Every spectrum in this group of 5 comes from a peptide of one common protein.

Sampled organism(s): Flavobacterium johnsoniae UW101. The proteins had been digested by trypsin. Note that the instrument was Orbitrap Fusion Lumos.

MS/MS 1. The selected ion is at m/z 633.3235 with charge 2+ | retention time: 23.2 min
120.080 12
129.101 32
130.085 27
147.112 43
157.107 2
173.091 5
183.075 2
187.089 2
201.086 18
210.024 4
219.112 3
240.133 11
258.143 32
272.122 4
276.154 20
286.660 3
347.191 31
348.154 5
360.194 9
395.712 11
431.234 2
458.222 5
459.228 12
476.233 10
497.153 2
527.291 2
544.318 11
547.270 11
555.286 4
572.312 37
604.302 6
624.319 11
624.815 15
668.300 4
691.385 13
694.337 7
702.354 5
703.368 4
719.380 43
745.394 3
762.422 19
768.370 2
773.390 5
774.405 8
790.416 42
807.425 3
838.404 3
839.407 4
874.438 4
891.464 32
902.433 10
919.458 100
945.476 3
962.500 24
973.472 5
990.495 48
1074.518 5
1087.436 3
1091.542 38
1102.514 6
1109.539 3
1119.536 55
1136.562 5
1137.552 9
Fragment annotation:
147.112: y1 +K
276.154: y2 +E
347.191: y3 +A
476.233: y4 +E
547.270: y5 +A
694.337: y6 +F
807.425: y7 +L
1109.539: y10 +SSQ
459.228: b4
572.312: b5 +L
286.660: b5(2+)
719.380: b6 +F
360.194: b6(2+)
790.416: b7 +A
395.712: b7(2+)
919.458: b8 +E
990.495: b9 +A
1119.536: b10 +E
129.101: y1-H2O
130.085: y1-NH3
258.143: y2-H2O
458.222: y4-H2O
555.286: b5-NH3
702.354: b6-NH3
773.390: b7-NH3
902.433: b8-NH3
973.472: b9-NH3
1102.514: b10-NH3
431.234: a4
544.318: a5
691.385: a6
762.422: a7
891.464: a8
962.500: a9
1091.542: a10
624.319: precursor-H2O(2+)
624.815: precursor-NH3(2+)
173.091: internal-AE-CO
183.075: internal-AE-H2O
201.086: internal-AE
219.112: internal-FA
272.122: internal-AEA
348.154: internal-FAE
120.080: F immonium
Best match: RSSQLFAEAEK (prob. 99%)

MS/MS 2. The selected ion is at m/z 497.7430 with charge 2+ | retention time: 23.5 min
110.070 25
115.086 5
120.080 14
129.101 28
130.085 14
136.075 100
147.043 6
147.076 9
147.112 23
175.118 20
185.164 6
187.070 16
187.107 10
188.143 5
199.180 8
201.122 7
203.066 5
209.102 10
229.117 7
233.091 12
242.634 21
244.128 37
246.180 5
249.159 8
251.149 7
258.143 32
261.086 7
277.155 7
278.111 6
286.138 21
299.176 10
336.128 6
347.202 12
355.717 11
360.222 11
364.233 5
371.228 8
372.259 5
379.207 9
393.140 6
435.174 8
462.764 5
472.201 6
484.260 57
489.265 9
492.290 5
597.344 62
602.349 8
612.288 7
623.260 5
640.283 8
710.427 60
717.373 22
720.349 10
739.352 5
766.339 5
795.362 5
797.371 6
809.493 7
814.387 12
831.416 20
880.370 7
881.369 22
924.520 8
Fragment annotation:
147.112: y1 +K
246.180: y2 +V
360.222: y3 +N
489.265: y4 +E
602.349: y5 +L
717.373: y6 +D
831.416: y7 +N
278.111: b2 +YN
393.140: b3 +D
129.101: y1-H2O
130.085: y1-NH3
814.387: y7-NH3
261.086: b2-NH3
472.201: internal-NDLE
136.075: Y immonium
Best match: YNDLENVK (prob. 99%)

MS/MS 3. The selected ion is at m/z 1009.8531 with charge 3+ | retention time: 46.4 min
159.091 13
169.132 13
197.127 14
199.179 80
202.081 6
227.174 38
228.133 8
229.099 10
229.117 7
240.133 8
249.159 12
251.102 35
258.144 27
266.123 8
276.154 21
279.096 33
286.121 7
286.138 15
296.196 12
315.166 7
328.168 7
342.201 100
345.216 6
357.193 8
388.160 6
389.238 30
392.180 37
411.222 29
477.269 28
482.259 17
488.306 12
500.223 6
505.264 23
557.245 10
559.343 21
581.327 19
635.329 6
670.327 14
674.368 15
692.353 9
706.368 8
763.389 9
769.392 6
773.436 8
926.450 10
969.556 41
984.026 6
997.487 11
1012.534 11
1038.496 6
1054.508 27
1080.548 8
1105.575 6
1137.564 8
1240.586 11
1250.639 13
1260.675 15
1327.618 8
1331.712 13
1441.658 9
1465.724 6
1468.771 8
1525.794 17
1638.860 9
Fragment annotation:
276.154: y2 +EK
389.238: y3 +I
488.306: y4 +V
559.343: y5 +A
674.368: y6 +D
773.436: y7 +V
969.556: y9 +PV
1260.675: y11 +YQ
1331.712: y12 +A
1468.771: y13 +H
1525.794: y14 +G
227.174: b2 +LI
342.201: b3 +D
505.264: b4 +Y
258.144: y2-H2O
199.179: a2
477.269: a4
169.132: internal-PV-CO
197.127: internal-PV
202.081: internal-NS
228.133: internal-IN
229.099: internal-PM
229.117: internal-ID
251.102: internal-DY-CO
266.123: internal-GHA
279.096: internal-DY
286.121: internal-GPM
286.138: internal-VDA
296.196: internal-PVV
315.166: internal-INS
328.168: internal-PMV
388.160: internal-NSW
392.180: internal-IDY
411.222: internal-PVVD
482.259: internal-PVVDA
500.223: internal-HAYQ
581.327: internal-PVVDAV
635.329: internal-PMVLGH
159.091: W immonium
Best match: LIDYINSWGPMVLGHAYQPVVDAVIEK (prob. 99%)

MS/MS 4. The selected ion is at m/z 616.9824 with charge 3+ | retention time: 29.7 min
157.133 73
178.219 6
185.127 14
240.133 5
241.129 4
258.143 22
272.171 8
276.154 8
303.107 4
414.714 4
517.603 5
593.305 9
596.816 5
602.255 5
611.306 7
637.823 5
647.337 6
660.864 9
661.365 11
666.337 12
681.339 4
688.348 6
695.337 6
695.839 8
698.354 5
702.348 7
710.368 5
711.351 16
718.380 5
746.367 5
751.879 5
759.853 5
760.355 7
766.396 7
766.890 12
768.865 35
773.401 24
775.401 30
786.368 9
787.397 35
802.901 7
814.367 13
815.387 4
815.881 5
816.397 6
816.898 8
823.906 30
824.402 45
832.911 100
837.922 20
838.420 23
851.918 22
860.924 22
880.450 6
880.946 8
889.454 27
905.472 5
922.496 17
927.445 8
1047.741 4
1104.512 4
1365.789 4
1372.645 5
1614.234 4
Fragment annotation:
276.154: y2 +EK
922.496: y7
660.864: y10(2+) +REI
718.380: y11(2+) +D
775.401: y12(2+) +N
832.911: y13(2+) +D
889.454: y14(2+) +L
593.305: y14(3+)
185.127: b2 +AL
814.367: b7
927.445: b8 +I
666.337: b11(2+) +FTR
787.397: b13(2+) +LE
851.918: b14(2+) +E
258.143: y2-H2O
905.472: y7-NH3
766.396: y12-H2O(2+)
766.890: y12-NH3(2+)
823.906: y13-H2O(2+)
824.402: y13-NH3(2+)
880.450: y14-H2O(2+)
880.946: y14-NH3(2+)
157.133: a2
786.368: a7
611.306: precursor-NH3(3+)
661.365: y10(2+) M+1
Best match: ALDNDREIFTRLEEK (prob. 99%)

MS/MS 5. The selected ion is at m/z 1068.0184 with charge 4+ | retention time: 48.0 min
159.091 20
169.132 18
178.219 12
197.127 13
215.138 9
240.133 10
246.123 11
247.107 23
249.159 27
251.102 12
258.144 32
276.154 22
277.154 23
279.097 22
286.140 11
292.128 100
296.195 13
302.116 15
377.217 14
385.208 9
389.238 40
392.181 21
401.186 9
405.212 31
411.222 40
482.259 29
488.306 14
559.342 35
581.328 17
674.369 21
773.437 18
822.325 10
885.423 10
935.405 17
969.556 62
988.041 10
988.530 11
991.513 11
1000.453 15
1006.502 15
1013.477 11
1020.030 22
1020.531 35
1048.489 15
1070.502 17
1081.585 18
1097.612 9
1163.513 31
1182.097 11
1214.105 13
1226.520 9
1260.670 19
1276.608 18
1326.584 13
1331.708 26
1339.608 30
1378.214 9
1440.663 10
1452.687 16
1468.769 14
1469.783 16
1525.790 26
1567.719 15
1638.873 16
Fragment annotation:
276.154: y2 +EK
389.238: y3 +I
488.306: y4 +V
559.342: y5 +A
674.369: y6 +D
773.437: y7 +V
969.556: y9 +PV
1097.612: y10 +Q
1260.670: y11 +Y
1331.708: y12 +A
1468.769: y13 +H
1525.790: y14 +G
1638.873: y15 +L
991.513: y18(2+) +PM(+15.99)V
1020.030: y19(2+) +G
292.128: b3 +GAY
405.212: b4 +L
1226.520: b11
1339.608: b12 +L
1452.687: b13 +I
1567.719: b14 +D
258.144: y2-H2O
377.217: a4
169.132: internal-PV-CO
197.127: internal-PV
249.159: internal-YL-CO
251.102: internal-YD-CO
277.154: internal-YL
279.097: internal-YD
286.140: internal-VDA
296.195: internal-PVV
302.116: internal-GPM(+15.99)
385.208: internal-VVDA
392.181: internal-LYD
401.186: internal-GPM(+15.99)V
411.222: internal-PVVD
482.259: internal-PVVDA
581.328: internal-PVVDAV
159.091: W immonium
1020.531: y19(2+) M+1
1469.783: y13 M+1
Best match: GAYLYDEDGNKLIDYINSWGPM(+15.99)VLGHAYQPVVDAVIEK (prob. 99%)

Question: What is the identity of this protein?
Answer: Glutamate-1-semialdehyde 2,1-aminomutase (hemL, A5FIM3).

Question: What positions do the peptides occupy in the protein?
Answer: RSSQLFAEAEK (5-15), GAYLYDEDGNKLIDYINSWGPMVLGHAYQPVVDAVIEK (43-80), LIDYINSWGPMVLGHAYQPVVDAVIEK (54-80), YNDLENVK (183-190), ALDNDREIFTRLEEK (316-330).

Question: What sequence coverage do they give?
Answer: 72 of 428 residues covered (17%).